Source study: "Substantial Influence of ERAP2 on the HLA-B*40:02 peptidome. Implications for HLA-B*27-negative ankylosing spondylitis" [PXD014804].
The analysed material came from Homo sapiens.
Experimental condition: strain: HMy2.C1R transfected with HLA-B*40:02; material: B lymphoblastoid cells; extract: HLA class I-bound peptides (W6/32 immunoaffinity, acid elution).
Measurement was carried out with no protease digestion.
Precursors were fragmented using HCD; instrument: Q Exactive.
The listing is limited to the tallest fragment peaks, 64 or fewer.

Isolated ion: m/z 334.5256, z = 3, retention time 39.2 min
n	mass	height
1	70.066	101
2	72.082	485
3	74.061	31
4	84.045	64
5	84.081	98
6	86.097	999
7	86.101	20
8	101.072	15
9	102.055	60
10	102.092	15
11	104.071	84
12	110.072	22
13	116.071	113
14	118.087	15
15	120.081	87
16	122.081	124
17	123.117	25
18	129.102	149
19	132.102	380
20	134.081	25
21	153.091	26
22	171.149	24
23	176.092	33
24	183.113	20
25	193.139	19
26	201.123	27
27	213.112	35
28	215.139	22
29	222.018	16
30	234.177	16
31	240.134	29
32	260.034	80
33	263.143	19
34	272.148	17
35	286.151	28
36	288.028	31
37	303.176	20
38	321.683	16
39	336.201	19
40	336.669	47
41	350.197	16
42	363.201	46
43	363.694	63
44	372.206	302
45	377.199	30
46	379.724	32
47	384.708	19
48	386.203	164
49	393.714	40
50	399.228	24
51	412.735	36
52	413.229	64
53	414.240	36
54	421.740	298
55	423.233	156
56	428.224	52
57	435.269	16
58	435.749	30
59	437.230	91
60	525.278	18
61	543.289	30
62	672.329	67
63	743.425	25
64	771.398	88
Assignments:
mz,ion
72.08,Imm-V
84.05,Imm-E-H2O
84.08,Imm-K-NH3
86.10,Imm-L/I
102.06,Imm-E
132.10,y1+
263.14,b4-H2O++
272.15,b4++
286.15,b2+
336.67,b5++
350.20,y6-NH3++
377.20,b6-H2O++
386.20,b6++
423.23,y7++
525.28,b4-H2O+
543.29,b4+
672.33,b5+
771.40,b6+
Sequences that fit:
1. REKEEVVL: high
Modifications: none | Monoisotopic mass: 1000.5553 Da | Explained intensity: 53% | Species: Homo sapiens